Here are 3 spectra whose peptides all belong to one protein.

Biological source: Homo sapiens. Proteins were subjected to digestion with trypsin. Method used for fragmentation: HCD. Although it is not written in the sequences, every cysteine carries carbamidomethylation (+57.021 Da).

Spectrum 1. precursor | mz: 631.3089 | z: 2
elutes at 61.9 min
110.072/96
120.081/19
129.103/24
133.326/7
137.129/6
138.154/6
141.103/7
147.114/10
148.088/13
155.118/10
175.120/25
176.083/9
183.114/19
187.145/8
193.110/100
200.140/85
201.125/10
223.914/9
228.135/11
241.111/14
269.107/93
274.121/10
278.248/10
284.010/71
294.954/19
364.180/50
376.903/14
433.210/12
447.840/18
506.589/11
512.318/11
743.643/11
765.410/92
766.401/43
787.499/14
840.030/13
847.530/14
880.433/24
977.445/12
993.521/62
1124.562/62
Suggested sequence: HMLDYLWQR (good, 90%)
Ion assignments:
imm H: 110.072
y1: 175.120
a2: 241.111
b2: 269.107
b3-18: 364.180
y5: 765.410
y6: 880.433
y7: 993.521
y8: 1124.562

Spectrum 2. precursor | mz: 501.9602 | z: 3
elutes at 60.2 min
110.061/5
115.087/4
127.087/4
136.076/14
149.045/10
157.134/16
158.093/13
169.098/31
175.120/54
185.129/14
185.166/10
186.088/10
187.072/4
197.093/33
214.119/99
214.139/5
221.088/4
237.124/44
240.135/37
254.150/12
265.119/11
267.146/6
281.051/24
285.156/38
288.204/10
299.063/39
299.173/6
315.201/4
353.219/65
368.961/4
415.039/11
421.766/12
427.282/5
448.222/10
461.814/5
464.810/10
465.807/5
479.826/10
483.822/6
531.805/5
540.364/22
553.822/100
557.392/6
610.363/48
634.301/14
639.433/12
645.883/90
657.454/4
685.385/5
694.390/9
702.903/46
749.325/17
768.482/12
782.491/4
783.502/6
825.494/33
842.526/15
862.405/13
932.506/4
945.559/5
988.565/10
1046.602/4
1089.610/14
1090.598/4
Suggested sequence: VNALTYGEVLRLR (firm, 99%)
Ion assignments:
imm Y: 136.076
internal-AL-28: 157.134
y1-17: 158.093
y1: 175.120
internal-AL: 185.129
internal-NA: 186.088
internal-GE: 187.072
b2-17: 197.093
b2: 214.119
internal-TY-28: 237.124
internal-TY: 265.119
b3-18: 267.146
b3: 285.156
y2: 288.204
internal-NAL: 299.173
y7^2: 421.766
y3-17: 427.282
y4-17: 540.364
y9^2: 553.822
y4: 557.392
y10^2: 610.363
y5-17: 639.433
y11^2: 645.883
y12-17^2: 694.390
y12^2: 702.903
y6-17: 768.482
y7-17: 825.494
y7: 842.526
y8-17: 988.565
y9-17: 1089.610

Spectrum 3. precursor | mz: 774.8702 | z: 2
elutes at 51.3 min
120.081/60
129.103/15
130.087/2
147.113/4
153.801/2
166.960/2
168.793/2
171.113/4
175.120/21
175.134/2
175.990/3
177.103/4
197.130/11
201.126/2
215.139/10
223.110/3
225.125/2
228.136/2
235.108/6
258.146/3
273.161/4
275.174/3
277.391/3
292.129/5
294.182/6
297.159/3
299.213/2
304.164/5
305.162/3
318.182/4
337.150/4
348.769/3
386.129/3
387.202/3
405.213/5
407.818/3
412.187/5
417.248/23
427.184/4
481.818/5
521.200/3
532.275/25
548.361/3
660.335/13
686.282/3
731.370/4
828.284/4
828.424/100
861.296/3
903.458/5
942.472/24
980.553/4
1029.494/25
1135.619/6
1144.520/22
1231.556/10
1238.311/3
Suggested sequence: LGFSN[+0.9840]SNPAQDLER (firm, 99%)
Ion assignments:
imm F: 120.081
b2: 171.113
y1: 175.120
internal-FS: 235.108
internal-GFS: 292.129
internal-PAQ: 297.159
y2: 304.164
b3: 318.182
b4-18: 387.202
b4: 405.213
internal-PAQD: 412.187
y3: 417.248
y4: 532.275
y5: 660.335
y6: 731.370
y7: 828.424
y8: 942.472
y9: 1029.494
y10: 1144.520
y11: 1231.556

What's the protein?
Engulfment and cell motility protein 3 (ELMO3, Q96BJ8).

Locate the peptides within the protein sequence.
HMLDYLWQR (249-257), LGFSNSNPAQDLER (347-360), VNALTYGEVLRLR (493-505).

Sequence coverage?
They account for 36 of the protein's 720 residues (5%).